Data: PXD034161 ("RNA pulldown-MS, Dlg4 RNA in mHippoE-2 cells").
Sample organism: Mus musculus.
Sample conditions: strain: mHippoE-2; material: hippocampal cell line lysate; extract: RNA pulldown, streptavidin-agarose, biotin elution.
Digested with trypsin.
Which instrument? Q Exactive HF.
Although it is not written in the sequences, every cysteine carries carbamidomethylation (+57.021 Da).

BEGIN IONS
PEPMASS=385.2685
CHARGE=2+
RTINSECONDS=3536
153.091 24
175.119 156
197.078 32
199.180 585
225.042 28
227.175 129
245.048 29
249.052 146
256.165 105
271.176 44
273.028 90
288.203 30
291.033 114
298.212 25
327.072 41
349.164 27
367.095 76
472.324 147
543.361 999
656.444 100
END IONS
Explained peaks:
175.119  y1
288.203  y2
472.324  y4
543.361  y5
656.444  y6
227.175  b2
298.212  b3
271.176  y2-NH3
199.180  a2
256.165  int. IAA
Matches:
1) LIAALIR, probability 90%
Chemical formula: C36H68N10O8; Calculated monoisotopic mass: 768.5222 Da; Matched intensity: 79%; Neutral mass: 768.522 Da